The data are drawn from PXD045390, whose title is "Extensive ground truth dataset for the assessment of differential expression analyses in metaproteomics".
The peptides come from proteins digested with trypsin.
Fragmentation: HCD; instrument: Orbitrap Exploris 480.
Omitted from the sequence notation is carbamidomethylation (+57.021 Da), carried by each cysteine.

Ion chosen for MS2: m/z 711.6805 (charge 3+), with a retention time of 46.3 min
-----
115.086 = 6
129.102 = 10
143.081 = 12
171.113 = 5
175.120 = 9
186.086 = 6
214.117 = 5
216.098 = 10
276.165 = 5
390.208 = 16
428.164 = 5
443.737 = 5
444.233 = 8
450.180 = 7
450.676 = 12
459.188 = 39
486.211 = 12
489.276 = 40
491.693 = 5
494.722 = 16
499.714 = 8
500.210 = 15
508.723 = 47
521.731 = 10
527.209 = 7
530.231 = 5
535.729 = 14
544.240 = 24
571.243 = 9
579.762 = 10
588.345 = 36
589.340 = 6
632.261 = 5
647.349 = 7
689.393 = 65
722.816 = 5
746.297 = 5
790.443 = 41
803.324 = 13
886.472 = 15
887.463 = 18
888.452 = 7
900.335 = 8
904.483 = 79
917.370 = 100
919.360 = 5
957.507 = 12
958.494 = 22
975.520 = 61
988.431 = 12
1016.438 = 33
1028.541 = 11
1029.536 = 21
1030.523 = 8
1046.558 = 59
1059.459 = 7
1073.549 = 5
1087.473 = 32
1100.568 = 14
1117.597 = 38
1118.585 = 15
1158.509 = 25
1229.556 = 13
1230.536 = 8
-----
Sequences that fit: {"SGTRDDNGNVAAANTTVVNTR": 0.99}
PTMs: none
Formula: C83H141N31O35
Precursor error: -0.5 ppm
Backbone bonds with an ion: 15 of 20
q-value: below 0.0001
Precursor neutral mass: 2132.020 Da
Stretches of unproven order: S1-D6
Peak annotations:
mz,ion
175.12,y1
276.17,y2
390.21,y3
489.28,y4
588.35,y5
689.39,y6
790.44,y7
904.48,y8
975.52,y9
1046.56,y10
1117.60,y11
632.26,b6
746.30,b7
803.32,b8
917.37,b9
459.19,b9 2+
1016.44,b10
508.72,b10 2+
1087.47,b11
544.24,b11 2+
1158.51,b12
579.76,b12 2+
1229.56,b13
722.82,b15 2+
886.47,y8-H2O
887.46,y8-NH3
443.74,y8-H2O 2+
444.23,y8-NH3 2+
957.51,y9-H2O
958.49,y9-NH3
1028.54,y10-H2O
1029.54,y10-NH3
1100.57,y11-NH3
500.21,b5-NH3
900.34,b9-NH3
450.18,b9-H2O 2+
450.68,b9-NH3 2+
499.71,b10-H2O 2+
535.73,b11-NH3 2+
571.24,b12-NH3 2+
115.09,internal AA-CO
143.08,internal AA
171.11,internal VA
186.09,internal AN
214.12,internal NV
216.10,internal NT